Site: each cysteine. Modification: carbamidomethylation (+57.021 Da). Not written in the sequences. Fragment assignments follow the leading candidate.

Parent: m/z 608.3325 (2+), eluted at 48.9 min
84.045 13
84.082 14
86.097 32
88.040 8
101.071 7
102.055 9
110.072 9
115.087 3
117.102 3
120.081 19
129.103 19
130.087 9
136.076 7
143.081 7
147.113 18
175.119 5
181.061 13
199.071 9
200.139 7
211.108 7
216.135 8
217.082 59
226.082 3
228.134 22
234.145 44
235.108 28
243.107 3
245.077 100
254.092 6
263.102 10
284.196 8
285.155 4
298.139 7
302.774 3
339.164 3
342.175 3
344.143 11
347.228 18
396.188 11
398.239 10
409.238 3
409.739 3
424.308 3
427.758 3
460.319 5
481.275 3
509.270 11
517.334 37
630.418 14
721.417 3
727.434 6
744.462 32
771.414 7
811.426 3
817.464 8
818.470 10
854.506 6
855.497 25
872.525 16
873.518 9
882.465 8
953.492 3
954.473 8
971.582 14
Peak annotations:
immonium E-H2O: 84.045
immonium K-NH3: 84.082
immonium L/I: 86.097
a1: 88.040
immonium Q: 101.071
immonium E: 102.055
y1-H2O: 129.103
y1-NH3: 130.087
y1: 147.113
internal-VQ-CO: 200.139
y2-H2O: 216.135
a2: 217.082
internal-VQ: 228.134
y2: 234.145
internal-QN: 243.107
b2: 245.077
internal-IGL: 284.196
internal-NIG: 285.155
internal-VQN: 342.175
b3: 344.143
y3: 347.228
internal-NIGL: 398.239
y8-H2O 2+: 427.758
y5: 517.334
y6: 630.418
y7-NH3: 727.434
y7: 744.462
y8-H2O: 854.506
y8-NH3: 855.497
y8: 872.525
y9: 971.582
Ranked matches:
#1 DEVQNIGLISK - very strong
Mods: none; Molecular formula: C52H90N14O19; Theoretical neutral mass: 1214.6507 Da; Mass error: -0.2 ppm; Source protein: Laminin subunit gamma-1 (LanB2, P15215); Observed mass: 1214.650 Da; Order taken from the database: D1-E2, G7-L8

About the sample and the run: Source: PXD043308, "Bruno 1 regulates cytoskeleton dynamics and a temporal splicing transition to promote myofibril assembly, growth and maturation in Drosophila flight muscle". Sample: Drosophila melanogaster. The sample: material: flight muscle. The peptides come from proteins digested with trypsin. Acquisition details: instrument Q Exactive HF, fragmentation HCD.